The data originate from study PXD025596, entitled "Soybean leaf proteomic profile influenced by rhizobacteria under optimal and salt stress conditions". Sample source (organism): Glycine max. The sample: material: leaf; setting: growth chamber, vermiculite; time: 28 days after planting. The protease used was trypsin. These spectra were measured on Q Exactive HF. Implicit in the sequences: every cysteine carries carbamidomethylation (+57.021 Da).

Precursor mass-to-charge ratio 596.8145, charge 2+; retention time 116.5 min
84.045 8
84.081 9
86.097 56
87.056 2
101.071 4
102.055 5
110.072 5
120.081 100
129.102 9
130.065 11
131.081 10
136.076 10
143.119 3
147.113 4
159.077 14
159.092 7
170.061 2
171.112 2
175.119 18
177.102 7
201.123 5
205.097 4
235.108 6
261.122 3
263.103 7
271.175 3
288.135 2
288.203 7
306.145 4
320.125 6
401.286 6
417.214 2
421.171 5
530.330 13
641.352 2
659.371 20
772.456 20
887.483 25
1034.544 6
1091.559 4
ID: TGFDLEEILR (prob. 99%)
Chemical formula: C53H85N13O18
Error: +0.7 ppm
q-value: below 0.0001
Precursor neutral mass: 1191.614 Da
Stretches of unproven order: T1-G2
Annotation: 84.05 -> immonium E-H2O; 86.10 -> immonium L/I; 102.06 -> immonium E; 120.08 -> immonium F; 131.08 -> a2; 159.08 -> b2; 175.12 -> y1; 177.10 -> internal GF-CO; 205.10 -> internal GF; 235.11 -> internal FD-CO; 263.10 -> internal FD; 271.18 -> y2-NH3; 288.14 -> b3-H2O; 288.20 -> y2; 306.15 -> b3; 320.13 -> internal GFD; 401.29 -> y3; 421.17 -> b4; 530.33 -> y4; 659.37 -> y5; 772.46 -> y6; 887.48 -> y7; 1034.54 -> y8